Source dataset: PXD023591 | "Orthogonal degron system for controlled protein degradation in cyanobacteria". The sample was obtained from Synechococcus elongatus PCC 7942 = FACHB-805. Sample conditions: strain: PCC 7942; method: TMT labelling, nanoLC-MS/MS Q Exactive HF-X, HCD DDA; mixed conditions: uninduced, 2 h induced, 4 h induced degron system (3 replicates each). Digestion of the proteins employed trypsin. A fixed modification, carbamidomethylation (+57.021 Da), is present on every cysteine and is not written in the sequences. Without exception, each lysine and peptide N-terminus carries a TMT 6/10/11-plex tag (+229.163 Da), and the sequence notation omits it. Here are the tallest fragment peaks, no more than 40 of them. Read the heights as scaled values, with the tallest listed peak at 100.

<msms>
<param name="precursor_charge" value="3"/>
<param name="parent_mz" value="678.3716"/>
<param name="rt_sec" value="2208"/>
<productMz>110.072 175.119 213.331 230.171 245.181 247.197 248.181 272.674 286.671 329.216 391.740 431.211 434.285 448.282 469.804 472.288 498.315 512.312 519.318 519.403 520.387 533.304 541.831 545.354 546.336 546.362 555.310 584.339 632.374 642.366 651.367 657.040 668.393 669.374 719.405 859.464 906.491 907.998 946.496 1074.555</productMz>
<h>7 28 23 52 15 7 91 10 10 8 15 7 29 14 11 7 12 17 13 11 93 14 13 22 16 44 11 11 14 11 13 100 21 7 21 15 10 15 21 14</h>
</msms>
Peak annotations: 175.119 = y1 +R | 533.304 = y5 | 632.374 = y6 +V | 719.405 = y7 +S | 286.671 = b3^2+ +GRE | 391.740 = b5^2+ +LP | 448.282 = b6^2+ +I | 512.312 = b7^2+ +Q | 584.339 = b9^2+ +SG | 859.464 = y9-CH4SO | 946.496 = y10-CH4SO | 1074.555 = y11-CH4SO | 555.310 = b3-NH3 | 668.393 = b4-NH3 | 657.040 = p-CH4SO^3+ | 230.171 = intact tag
Suggested sequence: GRELPIQSGM[Oxidation]SVSASIR (confident)
Error: -0.4 ppm | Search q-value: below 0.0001 | Taxon: Synechococcus elongatus | Neutral mass: 2032.093 Da